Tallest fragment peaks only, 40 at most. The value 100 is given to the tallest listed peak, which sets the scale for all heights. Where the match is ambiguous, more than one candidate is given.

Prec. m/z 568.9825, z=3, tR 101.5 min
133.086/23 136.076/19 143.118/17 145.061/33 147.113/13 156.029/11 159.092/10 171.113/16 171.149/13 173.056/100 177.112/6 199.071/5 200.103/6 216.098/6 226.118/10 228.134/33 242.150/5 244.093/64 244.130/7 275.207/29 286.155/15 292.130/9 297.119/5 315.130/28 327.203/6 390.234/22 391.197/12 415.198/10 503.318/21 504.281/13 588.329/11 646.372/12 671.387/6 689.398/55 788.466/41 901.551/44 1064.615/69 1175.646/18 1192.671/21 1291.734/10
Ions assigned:
y1	147.113
y2	275.207
y3	390.234
y4	503.318
y5	689.398
y6	788.466
y7	901.551
y8	1064.615
y9	1192.671
y10	1291.734
y10(2+)	646.372
b2	173.056
b3	244.093
b4	315.130
y5-H2O	671.387
y9-NH3	1175.646
y9-NH3(2+)	588.329
b4-H2O	297.119
a2	145.061
a3	216.098
internal-AV-CO	143.118
internal-AV	171.113
internal-GAA	200.103
internal-VQ	228.134
internal-AAV	242.150
internal-DK	244.130
internal-VW	286.155
internal-QY	292.130
internal-VVQ	327.203
internal-VQY	391.197
internal-WLD	415.198
internal-VQYL	504.281
imm(Y)	136.076
imm(W)	159.092
ID: DGAAVVQYLVWLDKK
ID confidence: confident
Molecular formula: C80H125N19O22
Calculated monoisotopic mass: 1703.9247 Da
Matched intensity: 92%
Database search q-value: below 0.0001
Protein match: Xaa-Pro aminopeptidase (KK1_013029, A0A151TI69)
Protein positions: 337-351
Observed mass: 1703.926 Da
Residues whose order the peaks leave open: D1-G2

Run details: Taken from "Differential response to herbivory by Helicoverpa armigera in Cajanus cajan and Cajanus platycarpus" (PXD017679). In terms of species, the sample is from Cajanus cajan. The sample: material: leaf. Digestion protease: trypsin. Instrument of acquisition: Q Exactive HF.